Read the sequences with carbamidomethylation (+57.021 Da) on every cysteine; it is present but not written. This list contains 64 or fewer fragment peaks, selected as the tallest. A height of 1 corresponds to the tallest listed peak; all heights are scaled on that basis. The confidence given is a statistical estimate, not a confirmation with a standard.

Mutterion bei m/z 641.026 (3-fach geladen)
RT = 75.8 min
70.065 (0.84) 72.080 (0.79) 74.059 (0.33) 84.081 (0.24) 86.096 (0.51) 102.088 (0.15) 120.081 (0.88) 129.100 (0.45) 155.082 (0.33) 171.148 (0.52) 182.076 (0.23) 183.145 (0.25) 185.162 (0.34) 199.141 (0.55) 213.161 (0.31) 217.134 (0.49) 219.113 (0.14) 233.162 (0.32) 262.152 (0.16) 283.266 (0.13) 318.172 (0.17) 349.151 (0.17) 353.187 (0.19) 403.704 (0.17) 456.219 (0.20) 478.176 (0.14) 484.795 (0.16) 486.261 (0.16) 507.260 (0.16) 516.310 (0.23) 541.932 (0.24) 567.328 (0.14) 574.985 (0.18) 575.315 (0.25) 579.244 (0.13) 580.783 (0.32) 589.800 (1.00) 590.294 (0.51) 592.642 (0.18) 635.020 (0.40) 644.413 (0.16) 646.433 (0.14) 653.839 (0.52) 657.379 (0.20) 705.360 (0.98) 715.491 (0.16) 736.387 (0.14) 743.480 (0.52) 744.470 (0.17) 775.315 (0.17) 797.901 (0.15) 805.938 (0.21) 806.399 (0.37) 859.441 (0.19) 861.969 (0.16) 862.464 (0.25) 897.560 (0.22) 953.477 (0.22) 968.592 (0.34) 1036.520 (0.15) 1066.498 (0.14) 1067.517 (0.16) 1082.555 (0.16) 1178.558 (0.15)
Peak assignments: y1^2 +K = 74.059, y4 +CSL = 507.260, y6 +PT = 705.360, y6^2 = 353.187, y7 +T = 806.399, y7^2 = 403.704, y8 +F = 953.477, y11^2 +PGA = 589.800, b6 = 644.413, b7 +V = 743.480, b9 +PG = 897.560, b10 +A = 968.592, b10^2 = 484.795, b13^2 +FTP = 657.379, y5-18 = 590.294, y11-18^2 = 580.783, a7 = 715.491, precursor-18^3 = 635.020, internal PG = 155.082, internal VL = 213.161, internal AF = 219.113, Imm-P = 70.065, Imm-V = 72.080, Imm-K-17 = 84.081, Imm-L/I = 86.096, Imm-F = 120.081
Peptide: KVVLFGVPGAFTPTCSLK (99%)
Mods: only the fixed ones | Elemental formula: C90H145N21O23S | Theoretical neutral mass: 1920.0543 Da | Matched intensity: 55% | Protein match: Glutaredoxin-dependent peroxiredoxin (L484_001936, W9SEV0) | Measured neutral mass: 1920.056 Da | Order not shown by the fragments: K1-G6, P8-G9, C15-L17

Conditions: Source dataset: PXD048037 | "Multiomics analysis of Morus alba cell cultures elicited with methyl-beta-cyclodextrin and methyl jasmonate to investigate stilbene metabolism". Origin (species): Morus alba. Morus alba cell suspension cultures were elicited with methyl-beta-cyclodextrin plus methyl jasmonate to study stilbene biosynthesis. Elicited and control cultures were sampled over a time course, and label-free proteomics was run at 24, 48 and 72 hours alongside RNA-seq used to reannotate the genome. Sample conditions: material: suspension culture cells; extract: total protein, phenol extraction, tryptic digest. Cleavage enzyme: trypsin. Which instrument and fragmentation? 6550 iFunnel Q-TOF LC/MS and CID.